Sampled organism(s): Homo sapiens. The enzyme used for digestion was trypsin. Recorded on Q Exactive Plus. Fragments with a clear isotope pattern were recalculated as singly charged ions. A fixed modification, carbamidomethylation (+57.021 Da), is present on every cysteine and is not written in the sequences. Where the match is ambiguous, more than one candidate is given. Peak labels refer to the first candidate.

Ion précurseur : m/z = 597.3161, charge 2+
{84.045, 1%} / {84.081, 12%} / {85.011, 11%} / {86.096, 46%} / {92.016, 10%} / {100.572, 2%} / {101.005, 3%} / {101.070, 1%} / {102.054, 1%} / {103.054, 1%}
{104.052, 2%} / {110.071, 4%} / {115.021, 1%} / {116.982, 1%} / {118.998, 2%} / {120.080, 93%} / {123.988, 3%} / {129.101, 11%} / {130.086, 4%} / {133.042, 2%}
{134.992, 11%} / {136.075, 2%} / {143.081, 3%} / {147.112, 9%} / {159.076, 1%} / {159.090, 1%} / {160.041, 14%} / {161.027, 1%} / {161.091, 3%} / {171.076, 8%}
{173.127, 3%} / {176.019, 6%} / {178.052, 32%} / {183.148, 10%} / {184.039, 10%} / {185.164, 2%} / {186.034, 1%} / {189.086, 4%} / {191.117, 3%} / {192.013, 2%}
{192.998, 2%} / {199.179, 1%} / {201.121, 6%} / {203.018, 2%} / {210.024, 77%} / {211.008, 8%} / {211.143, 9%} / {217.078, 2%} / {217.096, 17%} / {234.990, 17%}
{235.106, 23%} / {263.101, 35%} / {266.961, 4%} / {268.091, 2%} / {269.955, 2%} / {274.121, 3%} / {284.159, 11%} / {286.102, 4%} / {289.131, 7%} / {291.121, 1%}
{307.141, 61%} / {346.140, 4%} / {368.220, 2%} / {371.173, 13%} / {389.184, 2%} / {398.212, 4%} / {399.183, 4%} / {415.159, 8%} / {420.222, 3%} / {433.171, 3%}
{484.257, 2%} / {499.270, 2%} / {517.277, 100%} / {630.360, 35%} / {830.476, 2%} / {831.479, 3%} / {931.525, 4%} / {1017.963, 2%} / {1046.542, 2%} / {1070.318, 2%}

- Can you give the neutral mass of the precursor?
  1192.618 Da, obtained as 2 × (m/z − 1.00728).

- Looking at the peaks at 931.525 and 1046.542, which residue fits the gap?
  Between the peaks lies a gap of 115.017, matching aspartate (D), for which the residue mass is 115.027.

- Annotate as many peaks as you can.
  147.11: y1 +K
307.14: y2 +C
420.22: y3 +I
517.28: y4 +P
630.36: y5 +L
830.48: y7 +SI
931.53: y8 +T
1046.54: y9 +D
263.10: b2 +FD
129.10: y1-H2O
130.09: y1-NH3
289.13: y2-H2O
499.27: y4-H2O
346.14: b3-H2O
433.17: b4-H2O
235.11: a2
161.09: internal TS-CO
171.08: internal TS-H2O
173.13: internal SI-CO
183.15: internal LP-CO
189.09: internal TS
201.12: internal SI
211.14: internal LP
217.08: internal DT
274.12: internal IC
371.17: internal PIC
484.26: internal LPIC
84.08: K-NH3 immonium
86.10: L/I immonium
120.08: F immonium
133.04: C(cam) immonium

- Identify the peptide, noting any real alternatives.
  FDTSILPICK (confidence 0.99)

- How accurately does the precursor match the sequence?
  Calc. m/z 597.3154, error +1.2 ppm.

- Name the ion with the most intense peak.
  The signal at m/z 517.277 is annotated y4: the last 4 residues (PICK), charge 1+.